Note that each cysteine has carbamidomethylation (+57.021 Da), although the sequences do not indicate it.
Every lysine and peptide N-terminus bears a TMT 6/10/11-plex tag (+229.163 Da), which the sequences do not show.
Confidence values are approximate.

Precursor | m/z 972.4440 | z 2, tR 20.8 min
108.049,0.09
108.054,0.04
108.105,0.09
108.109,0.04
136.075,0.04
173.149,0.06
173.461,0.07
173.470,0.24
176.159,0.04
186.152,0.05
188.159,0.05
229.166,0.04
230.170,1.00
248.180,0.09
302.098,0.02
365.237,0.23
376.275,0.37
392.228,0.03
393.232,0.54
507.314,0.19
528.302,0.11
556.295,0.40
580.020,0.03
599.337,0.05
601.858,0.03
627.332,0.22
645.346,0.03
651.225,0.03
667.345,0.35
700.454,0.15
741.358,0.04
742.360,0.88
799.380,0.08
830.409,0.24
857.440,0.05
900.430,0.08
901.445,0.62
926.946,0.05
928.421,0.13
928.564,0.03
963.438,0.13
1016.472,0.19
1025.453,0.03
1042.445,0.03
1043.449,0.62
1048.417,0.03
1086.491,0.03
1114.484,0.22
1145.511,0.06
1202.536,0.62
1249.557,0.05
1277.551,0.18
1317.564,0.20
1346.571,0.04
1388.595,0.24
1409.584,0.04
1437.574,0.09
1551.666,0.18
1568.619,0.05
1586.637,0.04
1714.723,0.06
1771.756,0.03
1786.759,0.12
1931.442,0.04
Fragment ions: 376.275 = y1+, 507.314 = y2+, 667.345 = y3+, 830.409 = y4+, 901.445 = y5+, 1016.472 = y6+, 1145.511 = y7+, 1202.536 = y8+, 1317.564 = y9+, 1388.595 = y10+, 1551.666 = y11+, 393.232 = b1+, 556.295 = b2+, 627.332 = b3+, 742.360 = b4+, 799.380 = b5+, 928.421 = b6+, 1043.449 = b7+, 1114.484 = b8+, 1277.551 = b9+, 1437.574 = b10+, 1568.619 = b11+, 365.237 = a1+, 528.302 = a2+, 599.337 = a3+, 900.430 = a6+, 1086.491 = a8+, 1249.557 = a9+, 1409.584 = a10+, 963.438 = precursor-H2O++, 302.098 = int(DGE), 136.075 = imm Y, 230.170 = intact tag
Candidate peptides:
* YYADGEDAYCMK, 0.99
Chemical formula: C80[13C]8H128N16[15N]2O27S2; Monoisotopic mass: 1942.8847 Da; Mass error: -5.8 ppm; Bond coverage: 11 of 11; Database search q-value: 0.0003; From protein: N-acetyltransferase domain-containing protein (CTHT_0063490, G0SEE8); Position in protein: 147-158; Taxon: Chaetomium thermophilum; Neutral mass: 1942.873 Da

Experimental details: Species of origin: Thermochaetoides thermophila. The sample: strain: CGMCC 3.17990; material: mycelium; medium: CCM medium; time: 3 days growth; temperature: 30, 50 and 55 °C mixed in one TMT set; fraction: 8. The peptides come from proteins digested with trypsin. The spectra come from Q Exactive Plus, and fragmentation was by HCD.